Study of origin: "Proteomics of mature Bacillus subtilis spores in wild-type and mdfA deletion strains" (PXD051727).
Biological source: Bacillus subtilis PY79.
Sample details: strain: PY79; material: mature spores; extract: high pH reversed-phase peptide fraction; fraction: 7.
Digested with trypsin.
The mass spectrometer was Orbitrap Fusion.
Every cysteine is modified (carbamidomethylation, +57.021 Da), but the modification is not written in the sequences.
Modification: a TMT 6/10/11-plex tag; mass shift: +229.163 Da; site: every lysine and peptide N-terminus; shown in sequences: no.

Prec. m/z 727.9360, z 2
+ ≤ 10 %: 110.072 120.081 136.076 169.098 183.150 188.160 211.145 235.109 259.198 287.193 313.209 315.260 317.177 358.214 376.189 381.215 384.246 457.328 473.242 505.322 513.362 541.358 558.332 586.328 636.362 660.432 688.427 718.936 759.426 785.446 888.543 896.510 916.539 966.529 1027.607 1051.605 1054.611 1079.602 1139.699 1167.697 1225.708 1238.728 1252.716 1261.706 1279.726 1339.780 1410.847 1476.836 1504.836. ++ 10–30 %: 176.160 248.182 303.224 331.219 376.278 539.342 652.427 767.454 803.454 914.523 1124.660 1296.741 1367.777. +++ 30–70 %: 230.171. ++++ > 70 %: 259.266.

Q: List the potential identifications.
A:
  TPLFDLYK (0.99)

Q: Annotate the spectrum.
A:
immonium F: 120.081
immonium Y: 136.076
tag ion: 230.171
a1: 303.224
b1: 331.219
int. PLF: 358.214
int. LFD: 376.189
y1: 376.278
int. PLFD: 473.242
a3: 513.362
y2: 539.342
b3: 541.358
int. PLFDL: 586.328
y3: 652.427
a4: 660.432
b4: 688.427
precursor-H2O(2+): 718.936
y4: 767.454
b5-H2O: 785.446
b5: 803.454
a6: 888.543
y5-H2O: 896.510
y5: 914.523
b6: 916.539
y6: 1027.607
a7: 1051.605
b7: 1079.602
y7: 1124.660

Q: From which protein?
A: Aminomethyltransferase (gcvT, P54378), residues 5 to 12.

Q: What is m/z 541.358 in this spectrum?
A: m/z 541.358 is identified as b3, representing the first 3 residues (TPL), charge 1+.

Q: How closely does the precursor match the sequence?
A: Calculation gives m/z 727.9366, hence an error of -0.8 ppm.

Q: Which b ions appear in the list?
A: b1, b3, b4, b5, b6 and b7.